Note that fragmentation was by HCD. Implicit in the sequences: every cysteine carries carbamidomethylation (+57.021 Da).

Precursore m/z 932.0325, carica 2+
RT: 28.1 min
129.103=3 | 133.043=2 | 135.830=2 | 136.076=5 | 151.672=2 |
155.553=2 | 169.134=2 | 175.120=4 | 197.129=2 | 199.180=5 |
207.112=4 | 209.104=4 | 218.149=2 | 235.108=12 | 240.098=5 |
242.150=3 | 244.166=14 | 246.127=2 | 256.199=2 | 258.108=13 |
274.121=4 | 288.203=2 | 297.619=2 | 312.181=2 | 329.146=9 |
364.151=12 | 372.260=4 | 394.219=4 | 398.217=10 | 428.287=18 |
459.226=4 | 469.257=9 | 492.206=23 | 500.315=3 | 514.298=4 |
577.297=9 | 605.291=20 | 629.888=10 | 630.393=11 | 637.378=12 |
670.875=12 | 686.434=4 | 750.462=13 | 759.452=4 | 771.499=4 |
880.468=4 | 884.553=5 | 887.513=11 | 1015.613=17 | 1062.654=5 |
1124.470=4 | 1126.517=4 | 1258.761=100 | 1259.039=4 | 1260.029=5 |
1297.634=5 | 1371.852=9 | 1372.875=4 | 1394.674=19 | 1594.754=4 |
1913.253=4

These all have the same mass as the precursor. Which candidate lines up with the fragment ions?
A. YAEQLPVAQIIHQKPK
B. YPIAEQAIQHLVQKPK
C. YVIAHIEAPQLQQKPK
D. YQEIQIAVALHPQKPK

A - YAEQLPVAQIIHQKPK.

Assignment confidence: confident
What each peak is:
y1-H2O	129.103
Y immonium	136.076
PV-CO internal	169.134
PV internal	197.129
a2	207.112
b2	235.108
EQ-H2O internal	240.098
QL internal	242.150
y2	244.166
EQ internal	258.108
AEQ internal	329.146
b3	364.151
y3	372.260
HQK internal	394.219
b4	492.206
y4	500.315
a5	577.297
b5	605.291
y11++	629.888
y11++ iso1	630.393
y5	637.378
y12++	686.434
y6	750.462
y9	1062.654
y11	1258.761
y12	1371.852